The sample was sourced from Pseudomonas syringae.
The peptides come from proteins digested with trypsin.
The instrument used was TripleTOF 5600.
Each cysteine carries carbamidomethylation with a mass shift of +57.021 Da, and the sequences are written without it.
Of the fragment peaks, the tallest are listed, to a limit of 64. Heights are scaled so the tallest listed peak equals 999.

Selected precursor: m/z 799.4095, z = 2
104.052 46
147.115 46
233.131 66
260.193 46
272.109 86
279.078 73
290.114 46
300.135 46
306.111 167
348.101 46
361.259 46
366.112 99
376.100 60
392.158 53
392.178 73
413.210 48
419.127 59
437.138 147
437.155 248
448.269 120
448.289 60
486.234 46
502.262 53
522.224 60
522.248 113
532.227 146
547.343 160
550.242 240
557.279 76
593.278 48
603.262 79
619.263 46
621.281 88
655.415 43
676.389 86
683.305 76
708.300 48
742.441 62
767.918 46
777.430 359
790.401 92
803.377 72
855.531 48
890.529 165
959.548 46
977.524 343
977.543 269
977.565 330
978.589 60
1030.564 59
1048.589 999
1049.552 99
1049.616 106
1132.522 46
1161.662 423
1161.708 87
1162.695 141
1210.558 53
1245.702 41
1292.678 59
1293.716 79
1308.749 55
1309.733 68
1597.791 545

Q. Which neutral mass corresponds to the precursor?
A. A neutral mass of 1596.804 Da follows from (m/z − 1.00728) × 2.

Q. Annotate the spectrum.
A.
147.12: y1
260.19: y2
448.27: y4
547.34: y5
676.39: y6
777.43: y7
890.53: y8
977.54: y9
1048.59: y10
1161.66: y11
290.11: b3
437.16: b4
550.24: b5
621.28: b6
708.30: b7
959.55: y9-H2O
1030.56: y10-H2O
272.11: b3-H2O
486.23: b5-CH4SO
532.23: b5-H2O
603.26: b6-H2O
803.38: b8-H2O
1132.52: b11-H2O
593.28: a6
790.40: p-H2O²⁺
348.10: internal-SMM(ox)-H2O
366.11: internal-SMM(ox)
104.05: Imm-M

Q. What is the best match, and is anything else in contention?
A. ASMM(ox)IASLTEVSTLK
Estimated confidence: probable
Not ruled out: ASM(ox)MIASLTEVSTLK - outside chance

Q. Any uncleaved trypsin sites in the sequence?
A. None present.

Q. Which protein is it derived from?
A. DUF3108 domain-containing protein (YA0595_06755, A0AAW4DSW0), residues 60 to 74; it is shared, with other genes numbering 7.

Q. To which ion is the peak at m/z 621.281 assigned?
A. The peak at m/z 621.281 is b6: the first 6 residues (ASMMIA), charge 1+.

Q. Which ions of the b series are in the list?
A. b3, b4, b5, b6 and b7.